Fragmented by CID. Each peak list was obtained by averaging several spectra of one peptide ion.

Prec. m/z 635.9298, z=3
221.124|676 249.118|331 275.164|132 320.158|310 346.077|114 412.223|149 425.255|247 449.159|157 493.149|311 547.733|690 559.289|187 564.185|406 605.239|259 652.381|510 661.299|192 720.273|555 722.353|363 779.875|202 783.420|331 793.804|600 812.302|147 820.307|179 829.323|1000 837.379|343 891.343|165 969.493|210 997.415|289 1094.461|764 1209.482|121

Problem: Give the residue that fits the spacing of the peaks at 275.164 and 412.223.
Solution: Delta = 137.059; match: histidine (H) (residue mass 137.059).

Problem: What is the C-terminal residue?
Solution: Lysine, written K.

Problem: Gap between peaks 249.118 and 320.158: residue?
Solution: Peak-to-peak difference 71.040; matches alanine (A), residue mass 71.037.

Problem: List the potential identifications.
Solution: TFAFDDDPC(+57.02)DYFHAGK
Chance of being right: 99%

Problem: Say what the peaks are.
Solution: a2 (221.124) | b2 (249.118) | y3 (275.164) | b3 (320.158) | y4 (412.223) | int(AFDD) (449.159) | int(FDDD) (493.149) | y9++ (547.733) | y5 (559.289) | y10++ (605.239) | y12++ (720.273) | y6 (722.353) | y13++ (793.804) | b7 (812.302) | y14-H2O++ (820.307) | y14++ (829.323) | y7 (837.379) | b8-H2O (891.343) | y8 (997.415) | y9 (1094.461) | y10 (1209.482)

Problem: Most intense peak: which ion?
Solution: m/z 829.323 is labelled y14++, which refers to the last 14 residues (AFDDDPCDYFHAGK), charge 2+.

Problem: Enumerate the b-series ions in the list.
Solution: b2, b3 and b7.

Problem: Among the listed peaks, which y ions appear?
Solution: y3, y4, y5, y6, y7, y8, y9, y10, y12, y13 and y14.

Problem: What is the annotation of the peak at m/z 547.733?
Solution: You are looking at y9++ at m/z 547.733, which corresponds to the last 9 residues (PCDYFHAGK), charge 2+.